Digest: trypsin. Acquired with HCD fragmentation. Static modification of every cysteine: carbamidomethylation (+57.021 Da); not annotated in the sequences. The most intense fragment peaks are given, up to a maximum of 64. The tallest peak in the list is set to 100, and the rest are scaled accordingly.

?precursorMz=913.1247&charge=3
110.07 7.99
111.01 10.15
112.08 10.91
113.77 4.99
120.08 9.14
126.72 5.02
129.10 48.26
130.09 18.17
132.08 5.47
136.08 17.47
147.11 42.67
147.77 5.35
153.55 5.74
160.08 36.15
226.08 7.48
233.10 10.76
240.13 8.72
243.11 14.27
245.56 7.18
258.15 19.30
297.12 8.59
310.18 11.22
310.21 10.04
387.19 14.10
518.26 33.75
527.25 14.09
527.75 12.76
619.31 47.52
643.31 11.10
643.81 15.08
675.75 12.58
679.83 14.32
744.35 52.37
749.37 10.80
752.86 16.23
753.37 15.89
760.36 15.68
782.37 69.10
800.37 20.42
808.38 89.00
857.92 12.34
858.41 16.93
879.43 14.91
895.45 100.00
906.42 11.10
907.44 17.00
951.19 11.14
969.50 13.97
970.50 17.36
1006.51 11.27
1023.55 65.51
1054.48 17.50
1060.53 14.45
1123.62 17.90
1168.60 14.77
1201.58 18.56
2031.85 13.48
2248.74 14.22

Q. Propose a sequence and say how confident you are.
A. MTSFHRFFFTANQVKIYTNQEK
Probability correct: 99%

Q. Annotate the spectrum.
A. {"147.11": "y1 +K", "518.26": "y4 +NQE", "619.31": "y5 +T", "782.37": "y6 +Y", "895.45": "y7 +I", "1023.55": "y8 +K", "233.10": "b2 +MT", "760.36": "b6", "907.44": "b7 +F", "527.75": "b8++ +F", "1201.58": "b9 +F", "744.35": "b12++ +TAN", "808.38": "b13++ +Q", "857.92": "b14++ +V", "129.10": "y1-H2O", "130.09": "y1-NH3", "258.15": "y2-H2O", "387.19": "y3-NH3", "1006.51": "y8-NH3", "643.31": "b10-NH3++", "969.50": "b16-H2O++", "879.43": "a7", "243.11": "int. NQ", "110.07": "imm(H)", "120.08": "imm(F)", "136.08": "imm(Y)", "643.81": "b10-NH3++ iso1"}

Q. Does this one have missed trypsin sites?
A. 2 skipped, after R6 and K15.

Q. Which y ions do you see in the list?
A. y1, y4, y5, y6, y7 and y8.

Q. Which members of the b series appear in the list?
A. b2, b6, b7, b8, b9, b12, b13 and b14.

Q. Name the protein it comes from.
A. U6 snRNA phosphodiesterase 1 (USB1, Q9BQ65), residues 145 to 166.